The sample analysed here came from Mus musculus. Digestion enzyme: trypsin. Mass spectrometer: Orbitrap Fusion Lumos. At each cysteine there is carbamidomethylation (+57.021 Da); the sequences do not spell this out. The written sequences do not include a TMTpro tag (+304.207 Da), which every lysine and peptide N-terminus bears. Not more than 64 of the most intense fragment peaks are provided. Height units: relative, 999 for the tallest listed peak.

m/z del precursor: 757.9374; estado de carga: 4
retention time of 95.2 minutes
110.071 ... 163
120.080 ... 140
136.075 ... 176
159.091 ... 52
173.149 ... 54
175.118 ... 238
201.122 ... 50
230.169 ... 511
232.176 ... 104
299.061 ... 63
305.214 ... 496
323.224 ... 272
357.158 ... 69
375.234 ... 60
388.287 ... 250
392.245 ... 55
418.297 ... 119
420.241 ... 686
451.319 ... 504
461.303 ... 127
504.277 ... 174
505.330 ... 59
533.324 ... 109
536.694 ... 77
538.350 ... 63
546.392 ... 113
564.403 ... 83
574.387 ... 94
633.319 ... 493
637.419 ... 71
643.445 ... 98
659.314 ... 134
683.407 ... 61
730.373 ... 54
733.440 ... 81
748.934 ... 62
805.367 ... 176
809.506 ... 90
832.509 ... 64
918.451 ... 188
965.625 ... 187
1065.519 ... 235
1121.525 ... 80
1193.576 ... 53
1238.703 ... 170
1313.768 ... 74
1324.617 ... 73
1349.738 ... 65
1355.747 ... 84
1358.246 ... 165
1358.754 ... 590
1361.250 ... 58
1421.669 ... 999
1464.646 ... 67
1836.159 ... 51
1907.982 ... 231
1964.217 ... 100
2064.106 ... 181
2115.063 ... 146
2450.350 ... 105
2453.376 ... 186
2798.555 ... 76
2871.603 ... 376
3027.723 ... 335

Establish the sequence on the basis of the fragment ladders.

The 4+ precursor ion, m/z 757.9374, has neutral mass 3027.720 Da.

Reading the y ions from the C-terminus, with water plus a proton (19.018) as the start:
y1 175.118: +156.100 = R
y3 375.234: +200.116 = possibly L/I + S, or T + V (order not shown)
y4 504.277: +129.043 = E
y5 633.319: +129.042 = E
y7 805.367: +172.048 = possibly D + G (order not shown)
y8 918.451: +113.084 = L/I
y9 1065.519: +147.068 = F
y10 1193.576: +128.057 = Q
y11 1324.617: +131.041 = M
y12 1421.669: +97.052 = P
y? 2064.106: +642.437 = residues not identified by this step
Spacing between the final y ion and MH+: 964.62 = residues not identified by this step

The b series is read from the N-terminus and starts from a proton (1.007):
b1 420.241: +419.234 = maybe D, after taking off the terminal +304.21
b2 533.324: +113.083 = L/I
b3 965.625: +432.301 = K(+304.21)
b? 1836.159: +870.534 = residues not identified by this step
b? 1964.217: +128.058 = Q

Putting the steps together: (419.234 Da)LK(642.437 Da)PMQFL(172.048 Da)EE(200.116 Da)R. This is not a full sequence. Read L as L or I.

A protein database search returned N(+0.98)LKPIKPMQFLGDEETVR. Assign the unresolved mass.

419.234 = (+304.21)-N(+0.98) (calculated 419.234)
642.437 = PIK(+304.21) (calculated 642.439)
172.048 = GD (calculated 172.048)
200.116 = TV (calculated 200.116)
The peptide's calculated mass is 3027.725 Da.

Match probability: 99%
Labelled peaks: 120.080 imm F, 175.118 y1, 305.214 whole tag, 357.158 int. PMQ, 375.234 y3, 392.245 a1, 420.241 b1, 504.277 y4, 505.330 a2, 533.324 b2, 536.694 b6(3+), 633.319 y5, 643.445 int. LKP, 805.367 y7, 918.451 y8, 965.625 b3, 1065.519 y9, 1193.576 y10, 1324.617 y11, 1421.669 y12, 1836.159 b8, 1964.217 b9, 2064.106 y15